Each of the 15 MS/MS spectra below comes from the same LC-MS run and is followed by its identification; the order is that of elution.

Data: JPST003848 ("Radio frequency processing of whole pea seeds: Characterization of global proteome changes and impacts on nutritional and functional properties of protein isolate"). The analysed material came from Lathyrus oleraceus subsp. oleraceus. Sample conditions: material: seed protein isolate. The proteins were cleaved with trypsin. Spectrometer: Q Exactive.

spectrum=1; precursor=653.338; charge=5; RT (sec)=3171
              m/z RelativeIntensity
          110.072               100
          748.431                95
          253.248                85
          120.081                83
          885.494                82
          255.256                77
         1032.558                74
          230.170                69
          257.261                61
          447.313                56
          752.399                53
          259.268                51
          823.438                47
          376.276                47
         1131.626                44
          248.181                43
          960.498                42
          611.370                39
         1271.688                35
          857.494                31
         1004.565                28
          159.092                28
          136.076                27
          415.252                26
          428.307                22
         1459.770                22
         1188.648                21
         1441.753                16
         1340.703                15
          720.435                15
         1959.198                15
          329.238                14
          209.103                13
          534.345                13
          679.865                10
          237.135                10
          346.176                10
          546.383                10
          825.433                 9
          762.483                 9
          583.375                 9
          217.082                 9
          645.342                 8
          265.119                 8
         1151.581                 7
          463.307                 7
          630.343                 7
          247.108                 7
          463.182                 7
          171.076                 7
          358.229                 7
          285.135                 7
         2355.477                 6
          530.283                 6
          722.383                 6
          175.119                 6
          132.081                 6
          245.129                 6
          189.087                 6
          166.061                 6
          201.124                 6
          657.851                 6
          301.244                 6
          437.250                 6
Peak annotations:
376.276 → y_1
447.313 → y_2
546.383 → y_3
752.399 → y_5
823.438 → y_6
960.498 → y_7
530.283 → y_8++
630.343 → y_10++
415.252 → b_2
611.370 → b_4
748.431 → b_5
885.494 → b_6
1032.558 → b_7
1131.626 → b_8
1188.648 → b_9
1271.688 → b_10-H2O
679.865 → b_11-H2O++
1459.770 → b_12-H2O
583.375 → a_4
720.435 → a_5
857.494 → a_6
1004.565 → a_7
171.076 → int(TS-H2O)
189.087 → int(TS)
201.124 → int(TV)
209.103 → int(HA)
217.082 → int(SE)
237.135 → int(VH)
247.108 → int(YT-H2O)
265.119 → int(YT)
285.135 → int(HF)
437.250 → int(TVVH)
110.072 → Imm-H
120.081 → Imm-F
136.076 → Imm-Y
230.170 → whole tag
Interpretation: [+229.1629]-GQPVHHFVGTSTFSEYTVVHAGC[+45.9877]VAK[+229.1629]
Probability: 90%
Alternative assignments: none found

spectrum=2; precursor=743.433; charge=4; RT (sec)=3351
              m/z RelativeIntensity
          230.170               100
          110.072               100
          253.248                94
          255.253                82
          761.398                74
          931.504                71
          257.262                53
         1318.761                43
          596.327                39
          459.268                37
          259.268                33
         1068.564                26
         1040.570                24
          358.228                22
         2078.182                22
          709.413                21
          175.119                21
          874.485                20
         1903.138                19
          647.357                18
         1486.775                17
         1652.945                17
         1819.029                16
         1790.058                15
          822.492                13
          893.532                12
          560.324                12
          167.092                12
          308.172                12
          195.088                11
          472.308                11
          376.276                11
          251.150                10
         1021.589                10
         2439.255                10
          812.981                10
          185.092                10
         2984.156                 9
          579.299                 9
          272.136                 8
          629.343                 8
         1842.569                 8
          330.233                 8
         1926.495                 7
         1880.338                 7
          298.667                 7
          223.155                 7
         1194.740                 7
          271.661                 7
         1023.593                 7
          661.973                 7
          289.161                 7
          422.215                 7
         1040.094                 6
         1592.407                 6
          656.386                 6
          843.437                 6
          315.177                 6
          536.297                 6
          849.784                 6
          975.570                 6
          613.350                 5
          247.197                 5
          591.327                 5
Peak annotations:
175.119 → y_1
289.161 → y_2
596.327 → y_5
298.667 → y_5++
709.413 → y_6
822.492 → y_7
893.532 → y_8
1021.589 → y_9
1318.761 → y_12
1790.058 → y_14
1903.138 → y_15
358.228 → b_1
560.324 → b_3
647.357 → b_4
761.398 → b_5
874.485 → b_6
931.504 → b_7
1068.564 → b_8
591.327 → b_9++
1652.945 → b_11
975.570 → b_14++
2078.182 → b_15
272.136 → y_2-NH3
579.299 → y_5-NH3
629.343 → b_4-H2O
1819.029 → b_13-H2O
330.233 → a_1
1040.570 → a_8
167.092 → int(GH-CO)
185.092 → int(PS)
195.088 → int(GH)
223.155 → int(HL-CO)
251.150 → int(HL)
308.172 → int(LGH)
422.215 → int(NLGH)
472.308 → int(NK[TMT6plex])
110.072 → Imm-H
230.170 → whole tag
Interpretation: [TMT6plex]-QTTSNLGHLNK[TMT6plex]PSIQALIHGLNR
Probability: 99%
Alternative assignments: none found
Residues whose order the peaks leave open: N10-K11, P12-I14, H19-L21

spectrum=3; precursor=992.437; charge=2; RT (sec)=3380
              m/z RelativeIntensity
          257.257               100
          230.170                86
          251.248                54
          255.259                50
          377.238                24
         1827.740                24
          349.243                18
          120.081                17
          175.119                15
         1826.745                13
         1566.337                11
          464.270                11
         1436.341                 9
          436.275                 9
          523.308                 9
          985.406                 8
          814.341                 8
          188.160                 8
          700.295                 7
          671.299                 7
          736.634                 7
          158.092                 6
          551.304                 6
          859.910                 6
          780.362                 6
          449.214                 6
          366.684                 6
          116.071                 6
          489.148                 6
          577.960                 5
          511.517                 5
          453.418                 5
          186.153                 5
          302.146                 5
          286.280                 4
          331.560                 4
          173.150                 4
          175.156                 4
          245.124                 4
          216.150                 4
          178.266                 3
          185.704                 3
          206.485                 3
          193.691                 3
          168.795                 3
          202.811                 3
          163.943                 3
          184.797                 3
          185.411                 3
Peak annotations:
175.119 → y_1
377.238 → b_1
464.270 → b_2
551.304 → b_3
700.295 → b_4
814.341 → b_6
985.406 → b_9
158.092 → y_1-NH3
245.124 → y_2-NH3
302.146 → y_3-NH3
449.214 → y_4-NH3
349.243 → a_1
436.275 → a_2
523.308 → a_3
120.081 → Imm-F
230.170 → whole tag
Interpretation: [+229.1629]-FSSC[+45.9877]GGGGGSFGAGGGFGSR
Probability: 90%
Alternative assignments: none found
Source protein: Keratin, type II cytoskeletal 1 (KRT1, P04264)

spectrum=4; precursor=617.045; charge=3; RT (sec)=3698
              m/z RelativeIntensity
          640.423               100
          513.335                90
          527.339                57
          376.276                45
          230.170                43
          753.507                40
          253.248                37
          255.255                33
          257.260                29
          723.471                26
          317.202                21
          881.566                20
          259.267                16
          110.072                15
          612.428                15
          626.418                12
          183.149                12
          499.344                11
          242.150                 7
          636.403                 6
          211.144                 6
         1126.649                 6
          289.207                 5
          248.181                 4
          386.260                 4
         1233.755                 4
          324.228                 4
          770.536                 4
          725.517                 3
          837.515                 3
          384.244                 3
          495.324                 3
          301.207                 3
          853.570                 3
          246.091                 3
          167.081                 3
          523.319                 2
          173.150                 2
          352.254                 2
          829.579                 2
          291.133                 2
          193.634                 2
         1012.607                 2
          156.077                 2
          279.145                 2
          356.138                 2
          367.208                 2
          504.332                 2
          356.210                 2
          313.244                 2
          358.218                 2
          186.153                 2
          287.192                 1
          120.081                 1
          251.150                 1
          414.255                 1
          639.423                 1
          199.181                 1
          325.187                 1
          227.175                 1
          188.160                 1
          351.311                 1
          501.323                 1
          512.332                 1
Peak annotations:
376.276 → y_1
513.335 → y_2
626.418 → y_3
723.471 → y_4
837.515 → y_5
317.202 → b_1
414.255 → b_2
527.339 → b_3
640.423 → b_4
753.507 → b_5
881.566 → b_6
1012.607 → b_7
1126.649 → b_8
495.324 → y_2-H2O
289.207 → a_1
386.260 → a_2
499.344 → a_3
612.428 → a_4
725.517 → a_5
853.570 → a_6
183.149 → int(PL-CO)
199.181 → int(LL-CO)
211.144 → int(PL)
227.175 → int(LL)
242.150 → int(LQ)
246.091 → int(MN)
251.150 → int(IH)
324.228 → int(PLL)
325.187 → int(NPI)
110.072 → Imm-H
230.170 → whole tag
Interpretation: [TMT6plex]-SPLLLQMNPIHK[TMT6plex]
Probability: 99%
Alternative assignments: none found
Residues whose order the peaks leave open: none

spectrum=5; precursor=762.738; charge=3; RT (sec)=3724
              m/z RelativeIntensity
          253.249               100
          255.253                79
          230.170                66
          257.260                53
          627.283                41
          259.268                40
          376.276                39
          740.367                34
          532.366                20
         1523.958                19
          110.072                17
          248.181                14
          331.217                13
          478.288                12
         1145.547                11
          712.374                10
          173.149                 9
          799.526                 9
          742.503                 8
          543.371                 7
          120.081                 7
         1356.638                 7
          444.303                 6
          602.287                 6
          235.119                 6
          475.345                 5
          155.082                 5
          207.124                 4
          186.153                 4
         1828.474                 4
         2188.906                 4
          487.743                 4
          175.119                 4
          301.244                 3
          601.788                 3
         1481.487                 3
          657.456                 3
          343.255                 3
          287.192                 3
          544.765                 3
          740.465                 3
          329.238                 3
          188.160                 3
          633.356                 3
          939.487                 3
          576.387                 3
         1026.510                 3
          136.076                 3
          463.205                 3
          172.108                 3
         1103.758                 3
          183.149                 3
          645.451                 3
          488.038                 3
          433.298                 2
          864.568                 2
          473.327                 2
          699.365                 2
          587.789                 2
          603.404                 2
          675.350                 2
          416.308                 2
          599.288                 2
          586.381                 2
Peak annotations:
376.276 → y_1
475.345 → y_2
532.366 → y_3
645.451 → y_4
742.503 → y_5
799.526 → y_6
331.217 → b_1
478.288 → b_2
627.283 → b_3
740.367 → b_4
487.743 → b_6++
544.765 → b_8++
1145.547 → b_9
601.788 → b_10++
1356.638 → b_12
599.288 → a_3
712.374 → a_4
463.205 → int(PHGGGG)
110.072 → Imm-H
120.081 → Imm-F
230.170 → whole tag
Interpretation: [+229.1629]-TFC[+45.9877]IPHGGGGPGMGPIGVK[+229.1629]
Probability: 90%
Alternative assignments: none found

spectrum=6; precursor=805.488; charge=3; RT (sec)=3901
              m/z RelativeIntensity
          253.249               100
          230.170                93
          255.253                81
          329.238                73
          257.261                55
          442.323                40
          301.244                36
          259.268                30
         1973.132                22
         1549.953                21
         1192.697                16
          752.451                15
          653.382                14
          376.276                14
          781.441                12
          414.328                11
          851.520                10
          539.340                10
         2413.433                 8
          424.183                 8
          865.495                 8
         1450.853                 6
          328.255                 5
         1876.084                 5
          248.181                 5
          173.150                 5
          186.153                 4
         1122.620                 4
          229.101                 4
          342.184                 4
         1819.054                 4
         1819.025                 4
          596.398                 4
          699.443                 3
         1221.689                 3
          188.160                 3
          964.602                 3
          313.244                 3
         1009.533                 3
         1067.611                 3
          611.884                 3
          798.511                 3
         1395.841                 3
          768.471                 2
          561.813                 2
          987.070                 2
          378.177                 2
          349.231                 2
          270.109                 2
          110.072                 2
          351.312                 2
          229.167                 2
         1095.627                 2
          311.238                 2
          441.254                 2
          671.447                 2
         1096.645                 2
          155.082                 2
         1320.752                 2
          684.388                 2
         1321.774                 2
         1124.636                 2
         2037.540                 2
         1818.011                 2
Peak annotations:
376.276 → y_1
539.340 → y_2
653.382 → y_3
752.451 → y_4
851.520 → y_5
964.602 → y_6
1192.697 → y_8
1549.953 → y_9
1819.054 → y_12
1973.132 → y_14
987.070 → y_14++
329.238 → b_1
442.323 → b_2
596.398 → b_4
865.495 → b_7
611.884 → b_8++
1450.853 → b_10
301.244 → a_1
414.328 → a_2
270.109 → int(PGD)
342.184 → int(PMI)
424.183 → int(PGPGD)
441.254 → int(PMIV)
699.443 → int(K[TMT6plex]PMI)
781.441 → int(PGPGDK[TMT6plex])
230.170 → whole tag
Interpretation: [TMT6plex]-VIPGPGDK[TMT6plex]PMIVVNYK[TMT6plex]
Probability: 99%
Alternative assignments: none found
Source protein: Heat shock cognate 70 kDa protein 2 (KIW84_075943, A0A9D4VXS2); Residues whose order the peaks leave open: P3-G4, P5-D7, P9-M10

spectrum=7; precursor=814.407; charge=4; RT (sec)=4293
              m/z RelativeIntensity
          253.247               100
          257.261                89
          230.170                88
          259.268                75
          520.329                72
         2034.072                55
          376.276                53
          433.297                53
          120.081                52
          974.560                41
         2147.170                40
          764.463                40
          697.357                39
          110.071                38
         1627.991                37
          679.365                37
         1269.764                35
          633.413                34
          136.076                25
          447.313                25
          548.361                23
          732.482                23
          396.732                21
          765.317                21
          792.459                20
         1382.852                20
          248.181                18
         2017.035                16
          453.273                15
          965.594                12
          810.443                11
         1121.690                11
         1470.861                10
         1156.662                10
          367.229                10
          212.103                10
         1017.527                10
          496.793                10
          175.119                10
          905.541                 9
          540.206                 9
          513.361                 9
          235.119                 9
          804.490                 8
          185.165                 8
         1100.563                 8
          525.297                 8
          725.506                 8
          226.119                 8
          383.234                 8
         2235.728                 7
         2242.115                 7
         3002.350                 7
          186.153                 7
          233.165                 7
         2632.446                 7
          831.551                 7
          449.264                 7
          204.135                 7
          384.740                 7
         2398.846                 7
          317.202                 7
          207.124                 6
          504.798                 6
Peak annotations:
376.276 → y_1
447.313 → y_2
548.361 → y_3
697.357 → y_4
810.443 → y_5
367.229 → b_1
525.297 → b_3
792.459 → b_6
396.732 → b_6++
905.541 → b_7
453.273 → b_7++
496.793 → b_8++
974.560 → b_8-H2O
764.463 → a_6
212.103 → int(GPG)
110.071 → Imm-H
120.081 → Imm-F
230.170 → whole tag
Interpretation: [+229.1629]-HTGPGILSMANSGPNTNGSQFFIC[+45.9877]TAK[+229.1629]
Probability: 90%
Alternative assignments: none found

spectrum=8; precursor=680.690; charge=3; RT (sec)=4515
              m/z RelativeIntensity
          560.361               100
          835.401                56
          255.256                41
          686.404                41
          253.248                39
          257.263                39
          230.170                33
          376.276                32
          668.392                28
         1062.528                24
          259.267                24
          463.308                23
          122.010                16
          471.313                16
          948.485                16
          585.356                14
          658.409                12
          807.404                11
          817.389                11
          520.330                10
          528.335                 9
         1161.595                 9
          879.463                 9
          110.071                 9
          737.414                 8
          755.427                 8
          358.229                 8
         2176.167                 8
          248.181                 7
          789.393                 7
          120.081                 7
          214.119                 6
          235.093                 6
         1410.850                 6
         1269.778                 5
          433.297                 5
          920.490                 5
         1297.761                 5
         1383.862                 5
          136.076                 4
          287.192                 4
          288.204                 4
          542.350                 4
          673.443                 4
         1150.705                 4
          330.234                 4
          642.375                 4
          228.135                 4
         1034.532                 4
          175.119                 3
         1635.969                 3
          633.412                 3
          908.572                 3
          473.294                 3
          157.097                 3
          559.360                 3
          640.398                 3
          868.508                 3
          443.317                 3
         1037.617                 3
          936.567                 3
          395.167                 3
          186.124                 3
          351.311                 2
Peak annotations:
376.276 → y_1
463.308 → y_2
560.361 → y_3
673.443 → y_4
879.463 → y_6
287.192 → b_1
358.229 → b_2
471.313 → b_3
528.335 → b_4
585.356 → b_5
686.404 → b_6
835.401 → b_7
948.485 → b_8
1062.528 → b_9
1161.595 → b_10
542.350 → y_3-H2O
668.392 → b_6-H2O
817.389 → b_7-H2O
330.234 → a_2
443.317 → a_3
658.409 → a_6
807.404 → a_7
920.490 → a_8
1034.532 → a_9
157.097 → int(VG)
186.124 → int(NV-CO)
214.119 → int(NV)
228.135 → int(LN)
230.170 → whole tag
Interpretation: [+229.1629]-GALGGTC[+45.9877]LNVGC[+45.9877]IPSK[+229.1629]
Probability: 90%
Alternative assignments: none found
Source protein: Dihydrolipoyl dehydrogenase, mitochondrial (LPD, P31023)

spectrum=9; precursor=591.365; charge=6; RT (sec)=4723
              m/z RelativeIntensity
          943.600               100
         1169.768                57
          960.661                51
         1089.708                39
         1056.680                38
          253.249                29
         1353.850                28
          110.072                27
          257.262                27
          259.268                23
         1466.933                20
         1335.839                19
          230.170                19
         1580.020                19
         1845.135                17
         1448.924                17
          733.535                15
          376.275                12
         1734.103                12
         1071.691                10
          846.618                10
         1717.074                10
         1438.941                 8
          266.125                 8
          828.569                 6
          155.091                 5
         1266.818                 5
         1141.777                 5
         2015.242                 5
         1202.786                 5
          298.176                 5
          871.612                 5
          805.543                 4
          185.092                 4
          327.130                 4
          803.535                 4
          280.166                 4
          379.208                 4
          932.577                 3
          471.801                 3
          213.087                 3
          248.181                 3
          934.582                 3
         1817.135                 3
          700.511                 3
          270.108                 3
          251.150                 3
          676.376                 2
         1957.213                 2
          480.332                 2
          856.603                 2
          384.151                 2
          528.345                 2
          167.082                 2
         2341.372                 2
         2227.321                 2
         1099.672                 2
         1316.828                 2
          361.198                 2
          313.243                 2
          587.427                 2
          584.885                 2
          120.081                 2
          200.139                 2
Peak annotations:
376.275 → y_1
733.535 → y_2
846.618 → y_3
960.661 → y_4
1089.708 → y_5
1202.786 → y_6
1316.828 → y_7
587.427 → b_1
700.511 → b_2
828.569 → b_3
943.600 → b_4
1056.680 → b_5
1169.768 → b_6
1266.818 → b_7
1353.850 → b_8
1466.933 → b_9
1580.020 → b_10
1717.074 → b_11
1845.135 → b_12
2015.242 → b_14
2227.321 → b_16
2341.372 → b_17
1071.691 → y_5-H2O
1335.839 → b_8-H2O
1448.924 → b_9-H2O
1141.777 → a_6
1438.941 → a_9
1817.135 → a_12
167.082 → int(PS-H2O)
185.092 → int(PS)
213.087 → int(PD)
251.150 → int(IH)
266.125 → int(HQ)
270.108 → int(GPD)
280.166 → int(LPS-H2O)
298.176 → int(LPS)
327.130 → int(PDN)
379.208 → int(IHQ)
384.151 → int(GPDN)
676.376 → int(PSIIHQ)
110.072 → Imm-H
230.170 → whole tag
Interpretation: [TMT6plex]-K[TMT6plex]LQDILPSIIHQLGPDNLENLK[TMT6plex]K[TMT6plex]
Probability: 99%
Alternative assignments: none found
Residues whose order the peaks leave open: L13-G14, P15-D16

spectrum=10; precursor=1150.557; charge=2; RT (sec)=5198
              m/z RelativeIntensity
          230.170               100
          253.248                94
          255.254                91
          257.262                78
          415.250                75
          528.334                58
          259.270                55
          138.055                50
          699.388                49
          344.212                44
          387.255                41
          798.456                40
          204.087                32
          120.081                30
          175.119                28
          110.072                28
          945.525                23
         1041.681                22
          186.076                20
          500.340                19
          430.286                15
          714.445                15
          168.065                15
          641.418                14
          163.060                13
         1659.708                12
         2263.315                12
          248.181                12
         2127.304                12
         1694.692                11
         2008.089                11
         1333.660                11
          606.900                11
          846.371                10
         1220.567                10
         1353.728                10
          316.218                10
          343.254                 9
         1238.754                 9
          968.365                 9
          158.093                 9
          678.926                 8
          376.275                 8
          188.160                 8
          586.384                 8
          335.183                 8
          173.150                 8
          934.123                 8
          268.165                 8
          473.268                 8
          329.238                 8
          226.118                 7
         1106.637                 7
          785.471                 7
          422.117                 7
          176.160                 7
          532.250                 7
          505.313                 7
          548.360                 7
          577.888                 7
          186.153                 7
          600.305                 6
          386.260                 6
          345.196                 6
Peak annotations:
175.119 → y_1
1659.708 → y_16
344.212 → b_1
415.250 → b_2
528.334 → b_3
641.418 → b_4
785.471 → b_6
158.093 → y_1-NH3
422.117 → y_3-NH3
316.218 → a_1
387.255 → a_2
500.340 → a_3
230.170 → whole tag
Interpretation: [+229.1629]-NAILSGC[+45.9877]SAGGLTSILQC[+45.9877]DR
Probability: 90%
Alternative assignments: none found

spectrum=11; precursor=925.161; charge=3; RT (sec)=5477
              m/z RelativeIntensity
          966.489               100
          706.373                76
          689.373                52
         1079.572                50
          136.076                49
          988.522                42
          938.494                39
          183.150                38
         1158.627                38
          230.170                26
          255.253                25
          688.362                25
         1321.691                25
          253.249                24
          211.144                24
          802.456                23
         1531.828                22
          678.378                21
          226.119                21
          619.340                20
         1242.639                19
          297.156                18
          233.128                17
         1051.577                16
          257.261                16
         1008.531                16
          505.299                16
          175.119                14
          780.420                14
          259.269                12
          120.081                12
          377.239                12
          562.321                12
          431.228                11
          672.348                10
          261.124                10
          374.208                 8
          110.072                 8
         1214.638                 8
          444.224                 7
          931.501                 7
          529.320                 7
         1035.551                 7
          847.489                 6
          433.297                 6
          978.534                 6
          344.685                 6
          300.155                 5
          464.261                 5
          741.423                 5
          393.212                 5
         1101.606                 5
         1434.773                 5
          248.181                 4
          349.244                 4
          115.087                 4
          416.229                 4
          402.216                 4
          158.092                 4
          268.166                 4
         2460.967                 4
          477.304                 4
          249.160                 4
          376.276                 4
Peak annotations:
175.119 → y_1
464.261 → y_4
689.373 → y_6
802.456 → y_7
931.501 → y_8
988.522 → y_9
1101.606 → y_10
1158.627 → y_11
1321.691 → y_12
1434.773 → y_13
1531.828 → y_14
377.239 → b_1
505.299 → b_2
562.321 → b_3
619.340 → b_4
706.373 → b_5
966.489 → b_7
1079.572 → b_8
1242.639 → b_9
158.092 → y_1-NH3
672.348 → y_6-NH3
688.362 → b_5-H2O
349.244 → a_1
477.304 → a_2
678.378 → a_5
938.494 → a_7
1051.577 → a_8
1214.638 → a_9
183.150 → int(PL-CO)
211.144 → int(PL)
226.119 → int(PQ)
233.128 → int(PY-CO)
261.124 → int(PY)
297.156 → int(PQA)
300.155 → int(LGE)
374.208 → int(PYI)
431.228 → int(PLYG)
444.224 → int(PQAF)
120.081 → Imm-F
136.076 → Imm-Y
230.170 → whole tag
Interpretation: [TMT6plex]-FQGGSPYIYPLYGLGELPQAFAR
Probability: 99%
Alternative assignments: none found
Residues whose order the peaks leave open: P6-Y7, P18-Q19, A20-A22

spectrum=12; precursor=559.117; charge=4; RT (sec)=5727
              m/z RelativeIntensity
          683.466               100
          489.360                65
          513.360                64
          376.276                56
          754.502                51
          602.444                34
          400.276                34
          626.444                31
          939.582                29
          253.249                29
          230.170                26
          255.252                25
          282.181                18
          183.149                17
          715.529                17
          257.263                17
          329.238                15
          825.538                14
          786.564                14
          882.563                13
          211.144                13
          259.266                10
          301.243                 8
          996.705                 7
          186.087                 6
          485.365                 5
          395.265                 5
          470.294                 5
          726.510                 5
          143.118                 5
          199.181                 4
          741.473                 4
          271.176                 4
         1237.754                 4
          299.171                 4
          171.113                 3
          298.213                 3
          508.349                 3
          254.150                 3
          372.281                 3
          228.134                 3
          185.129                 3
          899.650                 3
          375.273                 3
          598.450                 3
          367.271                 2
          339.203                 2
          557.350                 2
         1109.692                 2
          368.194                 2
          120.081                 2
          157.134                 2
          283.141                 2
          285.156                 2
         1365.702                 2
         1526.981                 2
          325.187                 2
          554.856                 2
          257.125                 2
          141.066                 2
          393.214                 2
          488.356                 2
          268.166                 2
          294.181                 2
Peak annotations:
376.276 → y_1
489.360 → y_2
602.444 → y_3
715.529 → y_4
786.564 → y_5
899.650 → y_6
996.705 → y_7
329.238 → b_1
400.276 → b_2
513.360 → b_3
626.444 → b_4
683.466 → b_5
754.502 → b_6
825.538 → b_7
882.563 → b_8
939.582 → b_9
1109.692 → b_11
1237.754 → b_12
301.243 → a_1
372.281 → a_2
485.365 → a_3
598.450 → a_4
726.510 → a_6
554.856 → prec-NH3++++
143.118 → int(LG-CO)
157.134 → int(AL-CO)
171.113 → int(LG)
183.149 → int(PL-CO)
185.129 → int(AL)
186.087 → int(GQ)
211.144 → int(PL)
228.134 → int(GGI)
257.125 → int(GAAG)
282.181 → int(PLA)
283.141 → int(GQP)
285.156 → int(GGIG)
298.213 → int(ALL)
299.171 → int(IGQ)
339.203 → int(QPL)
395.265 → int(PLAL)
508.349 → int(PLALL)
230.170 → whole tag
Interpretation: [TMT6plex]-VALLGAAGGIGQPLALLIK[TMT6plex]
Probability: 99%
Alternative assignments: none found
Residues whose order the peaks leave open: I10-G11

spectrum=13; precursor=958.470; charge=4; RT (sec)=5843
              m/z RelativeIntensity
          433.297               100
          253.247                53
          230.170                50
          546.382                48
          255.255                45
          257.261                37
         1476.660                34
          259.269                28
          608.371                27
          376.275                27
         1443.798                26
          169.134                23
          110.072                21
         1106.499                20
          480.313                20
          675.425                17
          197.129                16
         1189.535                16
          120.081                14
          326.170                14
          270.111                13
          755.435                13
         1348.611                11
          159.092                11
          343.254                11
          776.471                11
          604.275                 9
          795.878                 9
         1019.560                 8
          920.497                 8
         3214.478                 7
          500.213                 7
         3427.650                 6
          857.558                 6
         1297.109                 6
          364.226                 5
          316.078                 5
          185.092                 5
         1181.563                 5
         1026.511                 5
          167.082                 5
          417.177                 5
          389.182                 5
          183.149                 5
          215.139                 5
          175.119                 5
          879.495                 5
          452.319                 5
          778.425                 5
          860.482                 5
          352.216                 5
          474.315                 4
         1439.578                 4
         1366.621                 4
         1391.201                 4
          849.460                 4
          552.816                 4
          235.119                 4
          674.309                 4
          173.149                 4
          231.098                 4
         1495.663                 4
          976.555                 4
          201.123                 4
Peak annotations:
376.275 → y_1
433.297 → y_2
546.382 → y_3
675.425 → y_4
776.471 → y_5
1026.511 → y_7
343.254 → b_1
480.313 → b_2
608.371 → b_3
755.435 → b_4
1106.499 → b_7
604.275 → b_8++
1189.535 → b_8-H2O
1476.660 → b_10-H2O
452.319 → a_2
169.134 → int(PV-CO)
197.129 → int(PV)
215.139 → int(TI)
231.098 → int(TE)
235.119 → int(HP)
270.111 → int(PGD)
389.182 → int(TWT)
417.177 → int(PGDF)
110.072 → Imm-H
120.081 → Imm-F
159.092 → Imm-W
230.170 → whole tag
Interpretation: [+229.1629]-LHQFC[+45.9877]SDTWTILFSHPGDFTPVC[+45.9877]TTELGK[+229.1629]
Probability: 90%
Alternative assignments: none found
Source protein: thioredoxin-dependent peroxiredoxin (KIW84_072235, A0A9D4ZWX1)

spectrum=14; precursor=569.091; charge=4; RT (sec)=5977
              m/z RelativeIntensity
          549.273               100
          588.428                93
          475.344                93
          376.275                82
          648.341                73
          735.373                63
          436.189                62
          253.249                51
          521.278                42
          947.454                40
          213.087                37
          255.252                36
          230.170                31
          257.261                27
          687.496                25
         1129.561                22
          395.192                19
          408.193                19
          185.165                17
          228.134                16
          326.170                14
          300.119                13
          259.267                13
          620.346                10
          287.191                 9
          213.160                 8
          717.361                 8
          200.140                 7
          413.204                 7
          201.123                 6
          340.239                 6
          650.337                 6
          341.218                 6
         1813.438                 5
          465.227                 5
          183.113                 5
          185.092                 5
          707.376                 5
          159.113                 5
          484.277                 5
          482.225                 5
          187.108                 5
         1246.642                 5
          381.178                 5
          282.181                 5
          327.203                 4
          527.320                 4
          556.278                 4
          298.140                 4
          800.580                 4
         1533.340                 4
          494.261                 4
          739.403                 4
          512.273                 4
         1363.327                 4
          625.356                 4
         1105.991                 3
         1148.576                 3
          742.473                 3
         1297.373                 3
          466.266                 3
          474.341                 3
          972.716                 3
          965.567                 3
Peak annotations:
376.275 → y_1
475.344 → y_2
588.428 → y_3
687.496 → y_4
800.580 → y_5
287.191 → b_1
436.189 → b_2
549.273 → b_3
648.341 → b_4
735.373 → b_5
947.454 → b_7
1246.642 → b_10
717.361 → b_5-H2O
1129.561 → b_9-H2O
408.193 → a_2
521.278 → a_3
620.346 → a_4
707.376 → a_5
159.113 → int(VS-CO)
183.113 → int(LS-H2O)
185.092 → int(SP)
185.165 → int(IV-CO)
187.108 → int(VS)
200.140 → int(LN-CO)
201.123 → int(LS)
213.087 → int(PD)
213.160 → int(IV)
228.134 → int(LN)
300.119 → int(SPD)
326.170 → int(PDL)
327.203 → int(VLN)
341.218 → int(LNL)
413.204 → int(SPDL)
512.273 → int(PDLSV)
625.356 → int(PDLSVL)
230.170 → whole tag
Interpretation: [+229.1629]-GC[+45.9877]IVSPDLSVLNLVIVK[+229.1629]
Probability: 90%
Alternative assignments: none found

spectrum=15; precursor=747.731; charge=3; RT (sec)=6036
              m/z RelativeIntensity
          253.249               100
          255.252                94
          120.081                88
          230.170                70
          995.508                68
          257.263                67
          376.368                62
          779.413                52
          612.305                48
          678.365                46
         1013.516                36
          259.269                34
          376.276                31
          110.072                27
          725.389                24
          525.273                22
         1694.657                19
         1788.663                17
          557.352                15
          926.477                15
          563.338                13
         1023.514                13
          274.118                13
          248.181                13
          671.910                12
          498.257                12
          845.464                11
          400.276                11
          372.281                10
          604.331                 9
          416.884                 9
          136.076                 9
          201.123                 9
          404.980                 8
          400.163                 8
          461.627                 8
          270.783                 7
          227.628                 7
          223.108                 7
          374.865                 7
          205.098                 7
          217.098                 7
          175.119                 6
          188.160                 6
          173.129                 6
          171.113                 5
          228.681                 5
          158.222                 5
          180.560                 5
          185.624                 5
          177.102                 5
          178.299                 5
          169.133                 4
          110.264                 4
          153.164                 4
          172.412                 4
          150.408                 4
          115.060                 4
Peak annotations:
376.276 → y_1
525.273 → y_2
612.305 → y_3
725.389 → y_4
400.276 → b_2
563.338 → b_3
678.365 → b_4
779.413 → b_5
926.477 → b_6
1013.516 → b_7
995.508 → b_7-H2O
372.281 → a_2
120.081 → Imm-F
136.076 → Imm-Y
230.170 → whole tag
Interpretation: [+229.1629]-GLYDTFSVFGSILSC[+45.9877]K[+229.1629]
Probability: 90%
Alternative assignments: none found
Source protein: Polyadenylate-binding protein (KIW84_051447, A0A9D4WMI5)